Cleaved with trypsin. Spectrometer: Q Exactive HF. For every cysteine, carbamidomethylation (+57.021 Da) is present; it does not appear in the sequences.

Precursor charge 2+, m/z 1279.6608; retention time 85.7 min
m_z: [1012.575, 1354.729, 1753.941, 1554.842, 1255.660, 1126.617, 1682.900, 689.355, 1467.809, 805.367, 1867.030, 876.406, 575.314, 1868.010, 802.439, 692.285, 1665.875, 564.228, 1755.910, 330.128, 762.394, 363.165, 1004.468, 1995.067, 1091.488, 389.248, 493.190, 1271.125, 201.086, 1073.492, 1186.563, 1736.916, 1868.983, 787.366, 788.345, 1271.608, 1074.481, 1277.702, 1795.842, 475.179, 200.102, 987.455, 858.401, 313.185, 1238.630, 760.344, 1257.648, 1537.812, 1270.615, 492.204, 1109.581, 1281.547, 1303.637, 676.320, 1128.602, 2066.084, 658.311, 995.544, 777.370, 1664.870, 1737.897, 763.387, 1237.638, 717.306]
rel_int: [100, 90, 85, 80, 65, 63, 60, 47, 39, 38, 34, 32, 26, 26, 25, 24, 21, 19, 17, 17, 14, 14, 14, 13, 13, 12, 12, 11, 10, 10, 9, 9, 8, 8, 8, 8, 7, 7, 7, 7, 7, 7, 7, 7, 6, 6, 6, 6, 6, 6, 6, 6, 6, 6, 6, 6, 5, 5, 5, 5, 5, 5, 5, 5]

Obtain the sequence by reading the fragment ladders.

Converting the precursor at m/z 1279.6608 (2+) to neutral mass gives 2557.307 Da.

y ladder (C-terminus first), start = water + proton (19.018):
y ion 389.248: +370.230 = a gap, left open
y ion 575.314: +186.066 = a gap that could be W, or A + D, or E + G
y ion 689.355: +114.041 = N
y ion 802.439: +113.084 = L/I
y ion 1012.575: +210.136 = a gap that could be L/I + P
y ion 1126.617: +114.042 = N
y ion 1255.660: +129.043 = E
y ion 1354.729: +99.069 = V
y ion 1467.809: +113.080 = L/I
y ion 1554.842: +87.033 = S
y ion 1682.900: +128.058 = Q
y ion 1753.941: +71.041 = A
y ion 1867.030: +113.089 = L/I
Beyond the last y ion, up to the whole peptide (MH+): 691.28 = a gap, left open

The b series goes from the N-terminus, and its starting value is a proton (1.007):
b2 201.086: +200.079 = a gap that could be A + E
b3 330.128: +129.042 = E
b4 493.190: +163.062 = Y
b5 564.228: +71.038 = A
b6 692.285: +128.057 = Q
b7 805.367: +113.082 = L/I
b8 876.406: +71.039 = A
b9 1004.468: +128.062 = Q
b10 1091.488: +87.020 = S
b12 1303.637: +212.149 = a gap that could be L/I + V

The steps fix {200.079}EYAQLAQSLVEN{210.136}LN{186.066}{370.230}, where a mass stands for residues that they leave open. Mass does not tell L from I, so L stands for either.

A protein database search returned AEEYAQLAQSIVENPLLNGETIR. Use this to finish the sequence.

200.079 Da is AE, whose residues add up to 200.080.
210.136 Da is PL, whose residues add up to 210.137.
186.066 Da is GE, whose residues add up to 186.064.
370.230 Da is TIR, whose residues add up to 370.233.
Calculated mass 2557.302 Da; observed 2557.307 Da.

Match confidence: confident, 99%
Ions assigned:
389.248	y3
575.314	y5
689.355	y6
802.439	y7
1012.575	y9
1126.617	y10
1255.660	y11
1354.729	y12
1467.809	y13
1554.842	y14
1682.900	y15
1753.941	y16
1867.030	y17
1995.067	y18
201.086	b2
330.128	b3
493.190	b4
564.228	b5
692.285	b6
805.367	b7
876.406	b8
1004.468	b9
1091.488	b10
1303.637	b12
995.544	y9-NH3
1109.581	y10-NH3
1237.638	y11-H2O
1238.630	y11-NH3
1537.812	y14-NH3
1665.875	y15-NH3
1736.916	y16-NH3
475.179	b4-H2O
787.366	b7-H2O
788.345	b7-NH3
858.401	b8-H2O
1073.492	b10-H2O
1074.481	b10-NH3
1186.563	b11-H2O
777.370	a7
200.102	int AQ
313.185	int AQL
363.165	int YAQ
492.204	int EYAQ